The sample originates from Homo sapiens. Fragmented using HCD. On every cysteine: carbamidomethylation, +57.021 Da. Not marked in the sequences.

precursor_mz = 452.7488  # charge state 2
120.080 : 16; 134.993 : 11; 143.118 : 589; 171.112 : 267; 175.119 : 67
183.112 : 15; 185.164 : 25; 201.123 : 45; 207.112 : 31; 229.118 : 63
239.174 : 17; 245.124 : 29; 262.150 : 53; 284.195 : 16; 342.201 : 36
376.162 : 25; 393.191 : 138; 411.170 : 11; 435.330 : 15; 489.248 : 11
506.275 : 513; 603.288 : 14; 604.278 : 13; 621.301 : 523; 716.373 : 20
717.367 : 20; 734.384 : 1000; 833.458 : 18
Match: AVLDLMSR - 0.99
PTMs: none
Formula: C38H69N11O12S
Error: -1.9 ppm
Share of listed intensity explained: 96%
Organism: Homo sapiens
Neutral mass: 903.483 Da
Peak labels: 143.118 -> a2; 171.112 -> b2; 175.119 -> y1; 201.123 -> int LD-CO; 229.118 -> int LD; 245.124 -> y2-NH3; 262.150 -> y2; 284.195 -> b3; 342.201 -> int LDL; 376.162 -> y3-NH3; 393.191 -> y3; 489.248 -> y4-NH3; 506.275 -> y4; 603.288 -> y5-H2O; 604.278 -> y5-NH3; 621.301 -> y5; 716.373 -> y6-H2O; 734.384 -> y6; 833.458 -> y7